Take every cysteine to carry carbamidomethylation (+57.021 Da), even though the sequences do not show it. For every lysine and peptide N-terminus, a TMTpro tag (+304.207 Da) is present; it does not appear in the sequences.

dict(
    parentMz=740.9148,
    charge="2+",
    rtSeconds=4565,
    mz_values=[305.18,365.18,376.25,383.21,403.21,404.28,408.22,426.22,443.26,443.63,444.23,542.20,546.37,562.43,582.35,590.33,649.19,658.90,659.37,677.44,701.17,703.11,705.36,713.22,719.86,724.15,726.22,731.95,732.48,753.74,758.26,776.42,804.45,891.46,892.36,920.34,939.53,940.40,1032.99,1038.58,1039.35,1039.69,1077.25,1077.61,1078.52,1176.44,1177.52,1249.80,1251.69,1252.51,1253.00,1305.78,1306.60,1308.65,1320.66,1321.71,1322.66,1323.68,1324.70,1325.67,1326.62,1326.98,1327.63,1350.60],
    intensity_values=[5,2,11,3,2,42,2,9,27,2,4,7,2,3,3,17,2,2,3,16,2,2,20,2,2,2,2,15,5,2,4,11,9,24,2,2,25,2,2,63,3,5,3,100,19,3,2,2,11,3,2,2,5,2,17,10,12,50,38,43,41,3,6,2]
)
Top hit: VWSVYVPNGR
Confidence: 99%
Not ruled out: none in contention
Modifications: only the fixed ones | Elemental formula: C63[13C]7H106N16[15N]2O17 | Error: -0.6 ppm | Bond coverage: 7 of 9 | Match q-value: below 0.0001 | Neutral mass: 1479.815 Da
Ions assigned: 376.25: a1, 404.28: b1, 426.22: y4-NH3, 443.26: y4, 542.20: y5, 562.43: a2, 590.33: b2, 659.37: b3-H2O, 677.44: b3, 705.36: y6, 731.95: precursor-H2O++, 776.42: b4, 804.45: y7, 891.46: y8, 892.36: y8 isotope, 939.53: b5, 940.40: b5 isotope, 1038.58: b6, 1077.61: y9, 1078.52: y9 isotope, 1306.60: b9

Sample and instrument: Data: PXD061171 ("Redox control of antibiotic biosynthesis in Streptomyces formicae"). Sample from Streptomyces formicae. The sample: material: whole-cell biomass; medium: SFM agar; time: 5 days growth. Proteolytic enzyme: trypsin. Note that the data were acquired on Orbitrap Eclipse with CID fragmentation. MS2 resolution: low (0.5 m/z tolerance).